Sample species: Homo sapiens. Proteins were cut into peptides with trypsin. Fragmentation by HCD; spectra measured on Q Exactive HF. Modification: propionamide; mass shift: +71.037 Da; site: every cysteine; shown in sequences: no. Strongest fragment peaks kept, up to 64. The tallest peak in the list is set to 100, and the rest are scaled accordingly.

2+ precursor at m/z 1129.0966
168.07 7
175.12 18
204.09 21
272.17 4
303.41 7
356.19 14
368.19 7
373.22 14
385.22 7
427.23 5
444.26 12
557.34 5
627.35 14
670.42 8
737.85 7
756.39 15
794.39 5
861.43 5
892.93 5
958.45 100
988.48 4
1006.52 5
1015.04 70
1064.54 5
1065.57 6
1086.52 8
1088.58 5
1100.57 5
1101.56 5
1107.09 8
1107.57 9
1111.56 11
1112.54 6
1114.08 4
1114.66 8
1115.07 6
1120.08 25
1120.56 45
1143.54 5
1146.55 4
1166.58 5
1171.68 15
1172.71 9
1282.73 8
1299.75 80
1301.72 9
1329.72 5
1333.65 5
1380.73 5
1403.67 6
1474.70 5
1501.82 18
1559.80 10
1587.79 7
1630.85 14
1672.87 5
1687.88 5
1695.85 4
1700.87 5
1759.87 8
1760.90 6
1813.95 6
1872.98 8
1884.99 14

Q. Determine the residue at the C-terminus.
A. The residue is arginine (R).

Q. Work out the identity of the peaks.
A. y1 at 175.12 | y3-NH3 at 356.19 | b3-NH3 at 368.19 | y3 at 373.22 | b3 at 385.22 | y4-NH3 at 427.23 | y4 at 444.26 | y5 at 557.34 | b5 at 627.35 | y6 at 670.42 | b13²⁺ at 737.85 | b6 at 756.39 | b14²⁺ at 794.39 | b8 at 958.45 | y18-NH3²⁺ at 1006.52 | y18²⁺ at 1015.04 | b9 at 1086.52 | y10 at 1114.66 | prec-H2O²⁺ at 1120.08 | b10 at 1143.54 | y11 at 1171.68 | y12-NH3 at 1282.73 | y12 at 1299.75 | b12 at 1403.67 | b13 at 1474.70 | y14 at 1501.82 | b14 at 1587.79 | y15 at 1630.85 | b15 at 1700.87 | y16 at 1759.87 | b16 at 1813.95 | y17 at 1872.98 | b17 at 1884.99

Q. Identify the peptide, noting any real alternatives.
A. IDRIEESDQGPYAIILAPTR
Estimated confidence: confident

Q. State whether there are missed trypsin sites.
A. 1: after R3.

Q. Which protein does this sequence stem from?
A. Probable ATP-dependent RNA helicase DDX23 (DDX23, Q9BUQ8), residues 459 to 478.